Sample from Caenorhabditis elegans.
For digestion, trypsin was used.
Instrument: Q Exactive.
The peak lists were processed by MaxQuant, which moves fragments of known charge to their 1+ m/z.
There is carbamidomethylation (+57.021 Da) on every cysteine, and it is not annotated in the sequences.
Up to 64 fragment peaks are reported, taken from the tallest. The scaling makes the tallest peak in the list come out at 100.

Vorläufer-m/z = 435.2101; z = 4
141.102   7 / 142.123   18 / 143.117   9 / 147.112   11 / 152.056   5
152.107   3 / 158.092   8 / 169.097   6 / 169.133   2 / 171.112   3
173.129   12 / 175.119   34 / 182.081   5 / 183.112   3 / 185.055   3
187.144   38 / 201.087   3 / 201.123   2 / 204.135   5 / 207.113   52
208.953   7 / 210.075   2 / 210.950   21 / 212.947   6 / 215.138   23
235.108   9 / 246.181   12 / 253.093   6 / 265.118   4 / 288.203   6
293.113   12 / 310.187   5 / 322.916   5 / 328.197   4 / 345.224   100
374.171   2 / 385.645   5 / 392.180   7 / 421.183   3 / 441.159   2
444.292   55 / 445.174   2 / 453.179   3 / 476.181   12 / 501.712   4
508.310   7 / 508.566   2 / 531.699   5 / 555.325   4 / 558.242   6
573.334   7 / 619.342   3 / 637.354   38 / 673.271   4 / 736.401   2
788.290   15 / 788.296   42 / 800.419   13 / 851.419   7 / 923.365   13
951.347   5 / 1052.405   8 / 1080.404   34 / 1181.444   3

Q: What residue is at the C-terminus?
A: R = arginine.

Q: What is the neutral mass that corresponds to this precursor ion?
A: Mass (neutral) 1736.811 Da, computed as (m/z − 1.00728) × 4.

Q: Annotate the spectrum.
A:
* 175.119 = y1 +R
* 288.203 = y2 +I
* 345.224 = y3 +G
* 444.292 = y4 +V
* 573.334 = y5 +E
* 736.401 = y6 +Y
* 851.419 = y7 +D
* 508.566 = y13+++
* 215.138 = b2 +IT
* 501.712 = b9++
* 158.092 = y1-NH3
* 328.197 = y3-NH3
* 555.325 = y5-H2O
* 187.144 = a2
* 374.171 = internal-YEV-H2O
* 392.180 = internal-YEV
* 421.183 = internal-PAHD
* 558.242 = internal-PAHDH
* 673.271 = internal-PAHDHN[Deamidated]

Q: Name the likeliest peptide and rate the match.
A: ITPAHDHN[Deamidated]DYEVGIR
Certainty: strong, 90%
Next best: nothing close

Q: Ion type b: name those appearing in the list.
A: b2 and b9.

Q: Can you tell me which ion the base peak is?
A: The annotation at m/z 345.224 is y3, which stands for the last 3 residues (GIR), charge 1+.

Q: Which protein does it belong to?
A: Valine--tRNA ligase (glp-4, Q9U1Q4), residues 374 to 388.